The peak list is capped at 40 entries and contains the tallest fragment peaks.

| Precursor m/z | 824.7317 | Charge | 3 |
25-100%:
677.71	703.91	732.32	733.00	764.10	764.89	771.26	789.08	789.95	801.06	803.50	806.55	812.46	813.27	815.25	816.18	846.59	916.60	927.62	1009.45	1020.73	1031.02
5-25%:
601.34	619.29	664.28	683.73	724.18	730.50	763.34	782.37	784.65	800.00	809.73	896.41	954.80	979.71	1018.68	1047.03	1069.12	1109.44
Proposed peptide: SETSDVYNLGNGN(+0.98)GFSVLEVIEK
Est. probability: 55%
Alternatives: SETSDVYNLGN(+0.98)GNGFSVLEVIEK (30%); something unlisted (15%)
Too few site-determining ions to place the modification firmly.
Fragment assignments under the best match: 601.34 = b6-H2O | 619.29 = b6 or b12 2+ | 703.91 = y13 2+ | 730.50 = y6 | 732.32 = y14 2+ | 782.37 = b7 | 789.08 = y15 2+ | 812.46 = y7-NH3 | 896.41 = b8 | 916.60 = y8 | 927.62 = y17 2+ | 1009.45 = b9

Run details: The sample under study is from Eubacterium limosum. Proteolysis was carried out with trypsin. Source instrument: Orbitrap Fusion. Expect fragment mass errors of up to 0.5 m/z.